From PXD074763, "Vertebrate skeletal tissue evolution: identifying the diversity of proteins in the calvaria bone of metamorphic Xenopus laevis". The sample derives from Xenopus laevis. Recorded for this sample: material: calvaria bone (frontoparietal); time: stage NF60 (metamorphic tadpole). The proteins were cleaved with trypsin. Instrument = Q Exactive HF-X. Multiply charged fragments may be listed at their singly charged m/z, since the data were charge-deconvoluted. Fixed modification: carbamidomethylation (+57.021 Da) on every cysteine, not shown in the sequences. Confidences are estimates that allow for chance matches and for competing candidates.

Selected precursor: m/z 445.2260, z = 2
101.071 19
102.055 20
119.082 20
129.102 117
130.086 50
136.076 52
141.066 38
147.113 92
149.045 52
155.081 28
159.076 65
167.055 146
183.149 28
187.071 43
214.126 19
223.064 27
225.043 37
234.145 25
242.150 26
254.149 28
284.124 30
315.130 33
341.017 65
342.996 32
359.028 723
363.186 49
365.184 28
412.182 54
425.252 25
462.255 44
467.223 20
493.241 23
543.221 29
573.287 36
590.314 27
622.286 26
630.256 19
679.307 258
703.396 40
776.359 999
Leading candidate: IPGEQMSK [secure]
Calculated monoisotopic mass: 888.4375 Da
Mass error: -0.1 ppm
From protein: Kininogen 1 L homeolog precursor (kng1.L, Q5XKA7)
Residues: 475-482
Taxon: Xenopus laevis
Observed mass: 888.437 Da
Order taken from the database: none
Marked peaks:
101.071 → imm Q
102.055 → imm E
129.102 → y1-18
130.086 → y1-17
147.113 → y1
155.081 → PG internal
159.076 → GE-28 internal
183.149 → a2
187.071 → GE internal
234.145 → y2
284.124 → PGE internal
315.130 → GEQ internal
365.184 → y3
412.182 → PGEQ internal
493.241 → y4
543.221 → PGEQM internal
622.286 → y5
630.256 → PGEQMS internal
679.307 → y6
776.359 → y7